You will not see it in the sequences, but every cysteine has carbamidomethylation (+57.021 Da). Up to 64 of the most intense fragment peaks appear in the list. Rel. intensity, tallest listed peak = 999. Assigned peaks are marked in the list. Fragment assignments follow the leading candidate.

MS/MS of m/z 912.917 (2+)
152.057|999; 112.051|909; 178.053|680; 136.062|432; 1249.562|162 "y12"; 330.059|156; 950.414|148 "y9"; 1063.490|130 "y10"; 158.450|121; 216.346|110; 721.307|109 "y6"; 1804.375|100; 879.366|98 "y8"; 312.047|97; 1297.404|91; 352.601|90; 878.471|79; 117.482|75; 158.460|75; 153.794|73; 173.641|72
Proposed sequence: VTDIM[+15.9949]GEIASASDEQSR
Match probability: 0.90
Mods: oxidation on M5; Chemical formula: C72H121N21O32S; Calculated monoisotopic mass: 1823.8207 Da; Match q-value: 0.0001; Neutral mass: 1823.819 Da; Residues whose order the peaks leave open: V1-M5, G6-E7, S10-A11, S12-R17

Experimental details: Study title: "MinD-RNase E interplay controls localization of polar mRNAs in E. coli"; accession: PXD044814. Biological source: Escherichia coli. Sample details: strain: chi1488 (minicell-producing); material: minicells (cell poles); extract: anti-GFP pull-down of MS2-GFP-bound RNA, on-bead tryptic digest. Enzyme used for proteolysis: trypsin. The measurements were made on Q Exactive Plus. Fragments with a clear isotope pattern were recalculated as singly charged ions.